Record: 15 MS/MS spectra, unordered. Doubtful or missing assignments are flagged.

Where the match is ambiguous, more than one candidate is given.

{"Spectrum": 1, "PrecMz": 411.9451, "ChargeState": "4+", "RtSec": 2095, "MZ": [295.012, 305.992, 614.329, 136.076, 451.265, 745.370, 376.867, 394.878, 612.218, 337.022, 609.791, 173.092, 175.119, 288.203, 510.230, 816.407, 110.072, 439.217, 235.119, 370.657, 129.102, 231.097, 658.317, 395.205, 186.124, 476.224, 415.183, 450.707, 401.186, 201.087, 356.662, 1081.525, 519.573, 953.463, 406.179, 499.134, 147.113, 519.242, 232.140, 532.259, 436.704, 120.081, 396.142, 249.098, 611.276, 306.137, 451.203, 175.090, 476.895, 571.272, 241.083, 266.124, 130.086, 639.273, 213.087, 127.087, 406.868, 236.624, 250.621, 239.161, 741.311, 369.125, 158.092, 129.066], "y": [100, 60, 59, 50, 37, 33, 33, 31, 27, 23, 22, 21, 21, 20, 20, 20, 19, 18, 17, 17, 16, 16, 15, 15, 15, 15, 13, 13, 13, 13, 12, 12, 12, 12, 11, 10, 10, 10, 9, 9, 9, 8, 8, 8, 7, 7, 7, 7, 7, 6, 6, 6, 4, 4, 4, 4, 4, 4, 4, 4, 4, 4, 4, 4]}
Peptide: AEQ(+0.98)PHQHAMYYLR (prob. 95%)
Intensity explained: 42%
What each peak is: 110.072 -> immonium H, 136.076 -> immonium Y, 158.092 -> y(1)-NH3, 173.092 -> a(2), 175.119 -> y(1), 201.087 -> b(2), 235.119 -> internal-PH, 266.124 -> internal-HQ, 288.203 -> y(2), 406.179 -> b(7)-H2O++, 406.868 -> y(9)+++, 415.183 -> b(7)++, 439.217 -> y(10)+++, 451.265 -> y(3), 571.272 -> internal-PHQHA, 609.791 -> y(9)++, 614.329 -> y(4), 658.317 -> y(10)++, 745.370 -> y(5), 816.407 -> y(6), 953.463 -> y(7), 1081.525 -> y(8)

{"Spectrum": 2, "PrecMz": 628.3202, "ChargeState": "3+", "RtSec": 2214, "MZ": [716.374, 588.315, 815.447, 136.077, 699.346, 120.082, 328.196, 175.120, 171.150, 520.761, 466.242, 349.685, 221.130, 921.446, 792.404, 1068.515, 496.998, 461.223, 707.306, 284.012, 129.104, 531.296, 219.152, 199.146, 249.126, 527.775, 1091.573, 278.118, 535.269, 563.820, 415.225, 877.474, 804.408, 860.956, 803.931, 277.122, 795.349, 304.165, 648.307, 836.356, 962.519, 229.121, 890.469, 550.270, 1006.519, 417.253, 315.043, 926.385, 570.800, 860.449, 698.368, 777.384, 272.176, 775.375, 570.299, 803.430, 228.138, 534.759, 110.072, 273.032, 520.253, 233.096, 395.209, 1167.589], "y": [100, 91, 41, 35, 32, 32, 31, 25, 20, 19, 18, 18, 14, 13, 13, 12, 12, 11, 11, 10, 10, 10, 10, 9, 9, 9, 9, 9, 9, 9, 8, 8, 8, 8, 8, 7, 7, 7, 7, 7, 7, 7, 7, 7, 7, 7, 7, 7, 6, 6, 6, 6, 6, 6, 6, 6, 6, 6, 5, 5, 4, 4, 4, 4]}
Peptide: YNSGKLEEFVQGNLER (prob. 99%)
Intensity explained: 64%
What each peak is: 120.082 -> immonium F, 136.077 -> immonium Y, 175.120 -> y(1), 228.138 -> internal-VQ, 249.126 -> internal-EF-CO, 277.122 -> internal-EF, 278.118 -> b(2), 304.165 -> y(2), 349.685 -> y(6)-H2O++, 417.253 -> y(3), 461.223 -> b(8)++, 531.296 -> y(4), 534.759 -> b(9)++, 550.270 -> b(5), 570.299 -> y(5)-H2O, 588.315 -> y(5), 698.368 -> y(6)-H2O, 699.346 -> y(6)-NH3, 716.374 -> y(6), 775.375 -> b(7)-NH3, 792.404 -> b(7), 803.430 -> y(14)++, 803.931 -> y(14)++ isotope, 815.447 -> y(7), 860.449 -> y(15)++, 860.956 -> y(15)++ isotope, 921.446 -> b(8), 962.519 -> y(8), 1068.515 -> b(9), 1091.573 -> y(9), 1167.589 -> b(10)

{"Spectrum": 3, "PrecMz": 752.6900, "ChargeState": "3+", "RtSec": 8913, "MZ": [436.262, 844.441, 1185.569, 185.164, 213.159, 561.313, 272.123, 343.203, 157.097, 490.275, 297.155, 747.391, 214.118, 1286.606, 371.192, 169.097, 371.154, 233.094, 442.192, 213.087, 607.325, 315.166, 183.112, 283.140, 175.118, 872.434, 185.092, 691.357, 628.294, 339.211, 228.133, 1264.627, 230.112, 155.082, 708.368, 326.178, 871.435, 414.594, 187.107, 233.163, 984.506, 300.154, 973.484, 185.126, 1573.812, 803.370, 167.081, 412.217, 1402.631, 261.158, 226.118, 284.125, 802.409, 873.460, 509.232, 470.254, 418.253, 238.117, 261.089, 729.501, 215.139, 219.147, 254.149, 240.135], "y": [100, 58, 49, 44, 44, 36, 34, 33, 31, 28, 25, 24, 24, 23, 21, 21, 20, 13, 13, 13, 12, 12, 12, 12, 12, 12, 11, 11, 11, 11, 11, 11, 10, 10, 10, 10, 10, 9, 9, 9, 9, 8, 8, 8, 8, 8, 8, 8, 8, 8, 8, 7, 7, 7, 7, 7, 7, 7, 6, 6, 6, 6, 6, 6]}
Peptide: AAATQ(+0.98)PDAKDTPDEPWAFPAR (prob. 90%) / AAATQPDAKDTPDEPWAFPAR isolated at M+1 (prob. 5%)
Either deamidation, or the instrument picked a heavier isotope.
Intensity explained: 35%
What each peak is for the leading candidate: 175.118 -> y(1), 214.118 -> b(3), 284.125 -> internal-PDA, 297.155 -> b(4)-H2O, 315.166 -> b(4), 326.178 -> y(3)-NH3, 343.203 -> y(3), 412.217 -> internal-PDAK, 490.275 -> y(4), 561.313 -> y(5), 628.294 -> internal-PDAKDT, 747.391 -> y(6), 844.441 -> y(7), 973.484 -> y(8), 1185.569 -> y(10), 1286.606 -> y(11)

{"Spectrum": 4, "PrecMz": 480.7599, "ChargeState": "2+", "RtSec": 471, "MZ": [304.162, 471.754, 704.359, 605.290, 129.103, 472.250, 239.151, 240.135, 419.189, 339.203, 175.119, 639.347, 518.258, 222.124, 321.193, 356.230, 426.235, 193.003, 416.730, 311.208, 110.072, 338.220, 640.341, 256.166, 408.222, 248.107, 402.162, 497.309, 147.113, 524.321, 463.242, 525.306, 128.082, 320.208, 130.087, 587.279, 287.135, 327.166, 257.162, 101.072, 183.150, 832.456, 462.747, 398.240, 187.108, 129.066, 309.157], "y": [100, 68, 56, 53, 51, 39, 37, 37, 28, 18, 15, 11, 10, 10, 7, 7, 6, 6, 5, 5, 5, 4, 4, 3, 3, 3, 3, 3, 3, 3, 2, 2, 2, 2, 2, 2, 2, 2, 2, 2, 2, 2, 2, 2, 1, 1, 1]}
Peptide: QKVSVN(+0.98)ER (prob. 99%)
Intensity explained: 81%
What each peak is: 101.072 -> a(1), 175.119 -> y(1), 187.108 -> internal-VS, 239.151 -> b(2)-H2O, 240.135 -> b(2)-NH3, 257.162 -> b(2), 287.135 -> y(2)-NH3, 304.162 -> y(2), 338.220 -> b(3)-H2O, 339.203 -> b(3)-NH3, 356.230 -> b(3), 402.162 -> y(3)-NH3, 408.222 -> y(7)-NH3++, 416.730 -> y(7)++, 419.189 -> y(3), 426.235 -> b(4)-NH3, 471.754 -> precursor-H2O++, 472.250 -> precursor-NH3++, 518.258 -> y(4), 524.321 -> b(5)-H2O, 525.306 -> b(5)-NH3, 587.279 -> y(5)-H2O, 605.290 -> y(5), 639.347 -> b(6)-H2O, 704.359 -> y(6), 832.456 -> y(7)

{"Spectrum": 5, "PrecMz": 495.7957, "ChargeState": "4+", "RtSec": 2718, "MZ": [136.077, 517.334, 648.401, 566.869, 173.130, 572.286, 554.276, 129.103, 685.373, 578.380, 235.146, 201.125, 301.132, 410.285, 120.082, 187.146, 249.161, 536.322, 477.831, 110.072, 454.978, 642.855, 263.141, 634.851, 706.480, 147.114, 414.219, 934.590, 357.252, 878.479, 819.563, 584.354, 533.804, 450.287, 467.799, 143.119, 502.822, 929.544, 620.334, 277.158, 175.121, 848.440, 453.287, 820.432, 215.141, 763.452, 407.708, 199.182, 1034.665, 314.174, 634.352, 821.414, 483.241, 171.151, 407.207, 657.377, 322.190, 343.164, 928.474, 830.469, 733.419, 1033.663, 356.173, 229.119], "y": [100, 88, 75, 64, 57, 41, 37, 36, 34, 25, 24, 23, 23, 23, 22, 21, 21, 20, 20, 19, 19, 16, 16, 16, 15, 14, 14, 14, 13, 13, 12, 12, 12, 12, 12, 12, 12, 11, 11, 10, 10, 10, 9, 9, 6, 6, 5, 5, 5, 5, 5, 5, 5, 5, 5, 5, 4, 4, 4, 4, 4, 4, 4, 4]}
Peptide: YHISALYVVDLKKFRK (prob. 99%)
Intensity explained: 74%
What each peak is: 110.072 -> immonium H, 120.082 -> immonium F, 129.103 -> y(1)-H2O, 136.077 -> immonium Y, 147.114 -> y(1), 173.130 -> internal-IS-CO, 201.125 -> internal-IS, 229.119 -> internal-DL, 235.146 -> internal-YV-CO, 249.161 -> internal-LY-CO, 263.141 -> internal-YV, 277.158 -> internal-LY, 301.132 -> b(2), 314.174 -> internal-VVD, 410.285 -> y(6)++, 414.219 -> b(3), 450.287 -> y(3), 467.799 -> y(7)++, 483.241 -> b(4)-H2O, 517.334 -> y(8)++, 554.276 -> b(5)-H2O, 566.869 -> y(9)++, 572.286 -> b(5), 578.380 -> y(4), 648.401 -> y(10)++, 657.377 -> a(6), 685.373 -> b(6), 706.480 -> y(5), 819.563 -> y(6), 830.469 -> b(14)-H2O++, 848.440 -> b(7), 934.590 -> y(7), 1033.663 -> y(8), 1034.665 -> y(8) isotope

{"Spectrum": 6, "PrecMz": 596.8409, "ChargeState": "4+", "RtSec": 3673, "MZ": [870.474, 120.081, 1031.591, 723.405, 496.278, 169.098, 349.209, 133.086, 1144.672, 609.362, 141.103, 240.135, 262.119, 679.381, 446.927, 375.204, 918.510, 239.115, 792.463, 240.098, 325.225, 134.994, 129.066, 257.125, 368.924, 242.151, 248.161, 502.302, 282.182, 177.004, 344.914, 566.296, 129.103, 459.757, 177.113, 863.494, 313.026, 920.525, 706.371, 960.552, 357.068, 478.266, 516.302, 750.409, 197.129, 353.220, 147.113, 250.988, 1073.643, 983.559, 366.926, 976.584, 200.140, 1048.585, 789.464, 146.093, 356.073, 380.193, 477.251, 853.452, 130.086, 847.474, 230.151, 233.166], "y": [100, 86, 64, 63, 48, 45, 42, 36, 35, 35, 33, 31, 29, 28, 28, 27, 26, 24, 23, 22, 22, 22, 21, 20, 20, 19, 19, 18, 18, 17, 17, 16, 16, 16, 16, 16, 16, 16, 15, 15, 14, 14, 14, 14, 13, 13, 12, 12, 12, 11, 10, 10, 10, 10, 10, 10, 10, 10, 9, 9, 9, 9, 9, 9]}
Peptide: APAISVLHELIQQIFNLFTTK isolated at M+1 (prob. 90%)
Intensity explained: 63%
What each peak is: 120.081 -> immonium F, 129.103 -> y(1)-H2O, 130.086 -> y(1)-NH3, 141.103 -> a(2), 147.113 -> y(1), 169.098 -> b(2), 230.151 -> y(2)-H2O, 240.135 -> b(3), 242.151 -> internal-IQ, 248.161 -> y(2), 257.125 -> internal-QQ, 262.119 -> internal-FN, 282.182 -> internal-PAI, 325.225 -> a(4), 349.209 -> y(3), 353.220 -> b(4), 375.204 -> internal-IFN, 380.193 -> internal-LHE, 459.757 -> b(9)++, 478.266 -> y(4)-H2O, 496.278 -> y(4), 516.302 -> b(10)++, 609.362 -> y(5), 723.405 -> y(6), 789.464 -> b(8), 853.452 -> y(7)-NH3, 870.474 -> y(7), 918.510 -> b(9), 983.559 -> y(8), 1031.591 -> b(10), 1144.672 -> b(11)

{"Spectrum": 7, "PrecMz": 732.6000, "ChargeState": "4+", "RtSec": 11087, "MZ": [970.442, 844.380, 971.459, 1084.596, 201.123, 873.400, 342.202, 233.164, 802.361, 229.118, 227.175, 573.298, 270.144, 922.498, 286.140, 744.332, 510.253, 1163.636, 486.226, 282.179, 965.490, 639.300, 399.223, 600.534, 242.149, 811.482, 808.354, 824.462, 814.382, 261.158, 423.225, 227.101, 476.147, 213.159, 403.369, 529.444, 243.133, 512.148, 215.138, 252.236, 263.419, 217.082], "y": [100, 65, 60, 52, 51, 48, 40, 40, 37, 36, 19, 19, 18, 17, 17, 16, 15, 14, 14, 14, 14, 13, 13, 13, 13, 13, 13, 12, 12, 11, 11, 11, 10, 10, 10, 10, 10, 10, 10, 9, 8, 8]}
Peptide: STDRLPSAHTC(+57.02)FNQLDLPAYESFEK isolated at M+1 (prob. 90%)
Intensity explained: 36%
What each peak is: 282.179 -> internal-LPA, 342.202 -> internal-LDL, 423.225 -> y(3), 510.253 -> y(4), 573.298 -> b(5), 639.300 -> y(5), 744.332 -> b(13)++, 802.361 -> y(6), 808.354 -> b(14)++, 873.400 -> y(7), 965.490 -> b(9), 970.442 -> y(8)

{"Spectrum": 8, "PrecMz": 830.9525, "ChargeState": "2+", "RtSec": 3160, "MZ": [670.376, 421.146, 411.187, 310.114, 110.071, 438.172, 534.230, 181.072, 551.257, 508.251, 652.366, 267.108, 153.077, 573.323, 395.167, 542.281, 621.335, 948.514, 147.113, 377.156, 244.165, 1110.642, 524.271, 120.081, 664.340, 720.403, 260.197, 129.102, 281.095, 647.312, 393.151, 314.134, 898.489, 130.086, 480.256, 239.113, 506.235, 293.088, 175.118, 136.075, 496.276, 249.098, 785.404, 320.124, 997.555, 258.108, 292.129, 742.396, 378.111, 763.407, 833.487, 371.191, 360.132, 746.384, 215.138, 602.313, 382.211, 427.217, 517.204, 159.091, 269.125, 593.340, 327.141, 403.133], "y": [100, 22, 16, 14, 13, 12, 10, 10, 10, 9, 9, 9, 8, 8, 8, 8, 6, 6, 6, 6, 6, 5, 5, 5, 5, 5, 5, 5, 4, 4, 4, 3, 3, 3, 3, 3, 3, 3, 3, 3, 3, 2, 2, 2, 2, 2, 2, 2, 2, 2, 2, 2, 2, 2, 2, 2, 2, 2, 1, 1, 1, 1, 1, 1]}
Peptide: (+43.01)-HEQILVLDPPTDLK (prob. 99%)
Intensity explained: 70%
What each peak is: 110.071 -> immonium H, 129.102 -> y(1)-H2O, 130.086 -> y(1)-NH3, 147.113 -> y(1), 153.077 -> a(1), 181.072 -> b(1), 258.108 -> internal-EQ, 260.197 -> y(2), 310.114 -> b(2), 314.134 -> internal-PTD, 371.191 -> internal-EQI, 411.187 -> internal-DPPT, 421.146 -> b(3)-NH3, 427.217 -> internal-PTDL, 438.172 -> b(3), 524.271 -> internal-PPTDL, 534.230 -> b(4)-NH3, 551.257 -> b(4), 573.323 -> y(5), 647.312 -> b(5)-NH3, 652.366 -> y(6)-H2O, 664.340 -> b(5), 670.376 -> y(6), 746.384 -> b(6)-NH3, 763.407 -> b(6), 785.404 -> y(7), 898.489 -> y(8), 997.555 -> y(9), 1110.642 -> y(10)

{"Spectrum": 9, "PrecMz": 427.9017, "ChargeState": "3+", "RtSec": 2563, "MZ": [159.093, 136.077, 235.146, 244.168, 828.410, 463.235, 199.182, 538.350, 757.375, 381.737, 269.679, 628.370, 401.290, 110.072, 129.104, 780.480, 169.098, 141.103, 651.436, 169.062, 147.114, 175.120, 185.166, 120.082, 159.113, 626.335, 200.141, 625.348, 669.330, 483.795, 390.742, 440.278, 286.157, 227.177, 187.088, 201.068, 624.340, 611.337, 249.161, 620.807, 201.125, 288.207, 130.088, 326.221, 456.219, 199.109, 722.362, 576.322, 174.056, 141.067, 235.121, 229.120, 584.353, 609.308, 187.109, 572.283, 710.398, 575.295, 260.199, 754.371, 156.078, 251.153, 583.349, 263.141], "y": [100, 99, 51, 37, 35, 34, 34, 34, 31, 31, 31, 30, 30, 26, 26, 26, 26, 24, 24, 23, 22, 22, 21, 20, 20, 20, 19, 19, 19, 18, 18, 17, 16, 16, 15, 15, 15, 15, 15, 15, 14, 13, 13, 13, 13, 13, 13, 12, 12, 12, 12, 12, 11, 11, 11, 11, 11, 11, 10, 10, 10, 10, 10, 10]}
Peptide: EGESVELHIIR (prob. 99%)
Intensity explained: 23%
What each peak is: 110.072 -> immonium H, 169.062 -> b(2)-H2O, 175.120 -> y(1), 269.679 -> y(4)++, 288.207 -> y(2), 326.221 -> y(5)++, 381.737 -> y(6)-H2O++, 390.742 -> y(6)++, 401.290 -> y(3), 440.278 -> y(7)++, 483.795 -> y(8)++, 538.350 -> y(4), 651.436 -> y(5), 780.480 -> y(6)

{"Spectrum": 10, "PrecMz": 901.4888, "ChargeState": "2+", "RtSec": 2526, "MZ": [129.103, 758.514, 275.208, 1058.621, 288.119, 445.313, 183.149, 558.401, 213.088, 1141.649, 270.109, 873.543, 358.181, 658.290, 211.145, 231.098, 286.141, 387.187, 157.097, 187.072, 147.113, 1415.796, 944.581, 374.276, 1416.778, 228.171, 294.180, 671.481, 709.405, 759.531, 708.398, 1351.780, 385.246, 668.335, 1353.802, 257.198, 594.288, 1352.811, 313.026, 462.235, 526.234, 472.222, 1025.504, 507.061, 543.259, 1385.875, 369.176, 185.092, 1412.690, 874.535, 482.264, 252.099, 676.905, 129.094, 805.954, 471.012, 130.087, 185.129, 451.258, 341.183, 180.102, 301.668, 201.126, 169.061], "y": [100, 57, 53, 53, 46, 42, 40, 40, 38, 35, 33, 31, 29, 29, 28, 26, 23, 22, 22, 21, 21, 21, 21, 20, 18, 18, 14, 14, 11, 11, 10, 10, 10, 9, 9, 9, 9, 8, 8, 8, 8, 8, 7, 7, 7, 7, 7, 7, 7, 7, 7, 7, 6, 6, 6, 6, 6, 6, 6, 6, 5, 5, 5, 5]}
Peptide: VGETPLM(+15.99)NADSILAVKK (prob. 99%)
Intensity explained: 78%
What each peak is: 129.103 -> a(2), 130.087 -> y(1)-NH3, 147.113 -> y(1), 157.097 -> b(2), 169.061 -> internal-GE-H2O, 183.149 -> internal-PL-CO, 185.129 -> internal-LA, 187.072 -> internal-GE, 201.126 -> internal-SI, 211.145 -> internal-PL, 213.088 -> internal-ET-H2O, 228.171 -> internal-VK, 231.098 -> internal-ET, 257.198 -> y(2)-H2O, 270.109 -> internal-GET-H2O, 275.208 -> y(2), 286.141 -> b(3), 288.119 -> internal-GET, 358.181 -> internal-PLM(+15.99), 369.176 -> b(4)-H2O, 374.276 -> y(3), 385.246 -> internal-SILA, 387.187 -> b(4), 445.313 -> y(4), 472.222 -> internal-PLM(+15.99)N, 543.259 -> internal-PLM(+15.99)NA, 558.401 -> y(5), 658.290 -> internal-PLM(+15.99)NAD, 671.481 -> y(6), 708.398 -> y(13)++, 758.514 -> y(7), 873.543 -> y(8), 944.581 -> y(9), 1058.621 -> y(10), 1415.796 -> y(13)

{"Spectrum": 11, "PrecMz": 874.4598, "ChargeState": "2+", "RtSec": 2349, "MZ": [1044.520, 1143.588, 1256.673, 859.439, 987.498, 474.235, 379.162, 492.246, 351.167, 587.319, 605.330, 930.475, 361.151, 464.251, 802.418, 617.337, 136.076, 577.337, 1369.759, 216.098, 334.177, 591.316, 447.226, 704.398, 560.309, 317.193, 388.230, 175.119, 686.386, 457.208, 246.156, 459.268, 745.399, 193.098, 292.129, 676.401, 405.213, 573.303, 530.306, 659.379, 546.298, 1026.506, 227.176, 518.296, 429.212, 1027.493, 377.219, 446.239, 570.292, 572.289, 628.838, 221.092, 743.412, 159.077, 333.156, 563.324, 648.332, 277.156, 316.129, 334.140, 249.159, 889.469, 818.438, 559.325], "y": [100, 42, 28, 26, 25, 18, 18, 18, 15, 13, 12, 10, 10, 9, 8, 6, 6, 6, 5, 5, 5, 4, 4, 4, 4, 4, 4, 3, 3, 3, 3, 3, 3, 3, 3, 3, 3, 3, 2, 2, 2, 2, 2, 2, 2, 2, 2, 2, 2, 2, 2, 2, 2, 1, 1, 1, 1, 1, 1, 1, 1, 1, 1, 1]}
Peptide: SAGYILVGGAGGQSAAAAAR (prob. 99%)
Intensity explained: 91%
What each peak is: 136.076 -> immonium Y, 159.077 -> b(2), 175.119 -> y(1), 193.098 -> internal-GY-CO, 216.098 -> b(3), 221.092 -> internal-GY, 227.176 -> internal-IL, 246.156 -> y(2), 249.159 -> internal-YI-CO, 277.156 -> internal-YI, 292.129 -> internal-AGY, 317.193 -> y(3), 334.177 -> internal-GYI, 351.167 -> a(4), 361.151 -> b(4)-H2O, 379.162 -> b(4), 388.230 -> y(4), 405.213 -> internal-AGYI, 459.268 -> y(5), 464.251 -> a(5), 474.235 -> b(5)-H2O, 492.246 -> b(5), 530.306 -> y(6), 577.337 -> a(6), 587.319 -> b(6)-H2O, 605.330 -> b(6), 617.337 -> y(7), 628.838 -> y(15)++, 676.401 -> a(7), 686.386 -> b(7)-H2O, 704.398 -> b(7), 743.412 -> b(8)-H2O, 745.399 -> y(8), 802.418 -> y(9), 818.438 -> b(9), 859.439 -> y(10), 930.475 -> y(11), 987.498 -> y(12), 1026.506 -> y(13)-H2O, 1027.493 -> y(13)-NH3, 1044.520 -> y(13), 1143.588 -> y(14), 1256.673 -> y(15), 1369.759 -> y(16)

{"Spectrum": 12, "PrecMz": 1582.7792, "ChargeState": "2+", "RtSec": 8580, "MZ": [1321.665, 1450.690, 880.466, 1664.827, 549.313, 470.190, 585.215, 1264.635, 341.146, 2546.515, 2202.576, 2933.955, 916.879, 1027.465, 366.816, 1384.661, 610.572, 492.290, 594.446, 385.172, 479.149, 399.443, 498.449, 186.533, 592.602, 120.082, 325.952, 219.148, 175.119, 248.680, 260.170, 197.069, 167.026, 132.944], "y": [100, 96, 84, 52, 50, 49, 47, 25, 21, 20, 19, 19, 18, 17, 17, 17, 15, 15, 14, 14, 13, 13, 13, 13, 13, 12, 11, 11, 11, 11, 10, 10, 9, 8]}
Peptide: VFPNEEDLTDLQVTIEGPEGTPYAGGLFR (prob. 90%)
Intensity explained: 70%
What each peak is: 120.082 -> immonium F, 175.119 -> y(1), 219.148 -> a(2), 341.146 -> internal-PNE, 385.172 -> internal-PEGT, 470.190 -> internal-PNEE, 492.290 -> y(4), 549.313 -> y(5), 585.215 -> internal-PNEED, 880.466 -> y(8), 1027.465 -> b(9)-H2O, 1264.635 -> y(12), 1321.665 -> y(13), 1450.690 -> y(14), 1664.827 -> y(16)

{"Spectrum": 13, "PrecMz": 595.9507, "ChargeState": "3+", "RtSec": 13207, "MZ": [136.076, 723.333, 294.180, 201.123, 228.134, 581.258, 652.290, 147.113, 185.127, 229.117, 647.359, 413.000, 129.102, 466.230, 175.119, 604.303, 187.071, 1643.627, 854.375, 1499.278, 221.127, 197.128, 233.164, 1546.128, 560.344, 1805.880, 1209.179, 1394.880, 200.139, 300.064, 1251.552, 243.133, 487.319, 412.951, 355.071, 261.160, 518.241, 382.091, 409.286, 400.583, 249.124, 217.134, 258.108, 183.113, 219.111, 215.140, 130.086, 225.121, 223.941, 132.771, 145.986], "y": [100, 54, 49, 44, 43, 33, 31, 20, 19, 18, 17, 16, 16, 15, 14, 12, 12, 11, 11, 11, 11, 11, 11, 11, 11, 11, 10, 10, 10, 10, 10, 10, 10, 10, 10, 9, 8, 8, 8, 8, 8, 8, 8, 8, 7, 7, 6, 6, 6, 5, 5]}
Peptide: LNLEAIN(+0.98)YMAADGDFK (prob. 60%) / LN(+0.98)LEAINYMAADGDFK (prob. 35%)
The peaks do not settle the modification site.
What each peak is for the leading candidate: 129.102 -> y(1)-H2O, 130.086 -> y(1)-NH3, 136.076 -> immonium Y, 147.113 -> y(1), 185.127 -> internal-AI, 187.071 -> internal-AD, 200.139 -> a(2), 201.123 -> internal-IN(+0.98)-CO, 215.140 -> internal-LE-CO, 225.121 -> internal-LE-H2O, 228.134 -> b(2), 229.117 -> internal-IN(+0.98), 243.133 -> internal-LE, 258.108 -> internal-AAD, 294.180 -> y(2), 466.230 -> y(4), 581.258 -> y(5), 652.290 -> y(6), 723.333 -> y(7), 854.375 -> y(8)

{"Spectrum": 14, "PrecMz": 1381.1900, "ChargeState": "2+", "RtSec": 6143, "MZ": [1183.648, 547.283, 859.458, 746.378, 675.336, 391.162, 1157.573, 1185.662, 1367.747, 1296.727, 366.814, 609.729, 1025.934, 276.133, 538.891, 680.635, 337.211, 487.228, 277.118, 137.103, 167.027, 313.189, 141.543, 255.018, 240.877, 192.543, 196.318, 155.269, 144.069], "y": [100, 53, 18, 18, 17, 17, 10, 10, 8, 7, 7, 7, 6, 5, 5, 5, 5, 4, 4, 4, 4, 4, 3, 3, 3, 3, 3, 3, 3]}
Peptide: FQDLLSEENESTALPQVLAQPSTSR isolated at M+1 (prob. 80%) / FQDLLSEEN(+0.98)ESTALPQVLAQPSTSR (prob. 10%)
Either deamidation, or the instrument picked a heavier isotope.
What each peak is for the leading candidate: 276.133 -> b(2), 313.189 -> internal-LAQ, 391.162 -> b(3), 547.283 -> y(5), 675.336 -> y(6), 746.378 -> y(7), 859.458 -> y(8), 1183.648 -> y(11), 1296.727 -> y(12), 1367.747 -> y(13)

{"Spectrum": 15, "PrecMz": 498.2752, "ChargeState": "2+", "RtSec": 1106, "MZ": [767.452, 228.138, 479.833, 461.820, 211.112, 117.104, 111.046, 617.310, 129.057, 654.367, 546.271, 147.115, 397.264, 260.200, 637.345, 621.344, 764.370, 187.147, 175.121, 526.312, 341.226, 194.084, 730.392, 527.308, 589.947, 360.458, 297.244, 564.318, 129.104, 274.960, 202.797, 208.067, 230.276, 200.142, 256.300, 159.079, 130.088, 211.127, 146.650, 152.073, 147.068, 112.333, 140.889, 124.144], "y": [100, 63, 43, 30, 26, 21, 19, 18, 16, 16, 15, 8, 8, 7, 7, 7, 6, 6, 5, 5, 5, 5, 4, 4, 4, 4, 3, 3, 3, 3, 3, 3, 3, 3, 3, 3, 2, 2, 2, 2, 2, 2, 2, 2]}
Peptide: VQLQEHLK isolated at M+1 (prob. 90%)
Intensity explained: 51%
What each peak is: 129.104 -> y(1)-H2O, 130.088 -> y(1)-NH3, 147.115 -> y(1), 200.142 -> a(2), 211.112 -> b(2)-NH3, 228.138 -> b(2), 260.200 -> y(2), 341.226 -> b(3), 397.264 -> y(3), 526.312 -> y(4), 637.345 -> y(5)-NH3, 654.367 -> y(5), 767.452 -> y(6)

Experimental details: The specimen is from Homo sapiens. Digestion enzyme: trypsin. These are HCD spectra.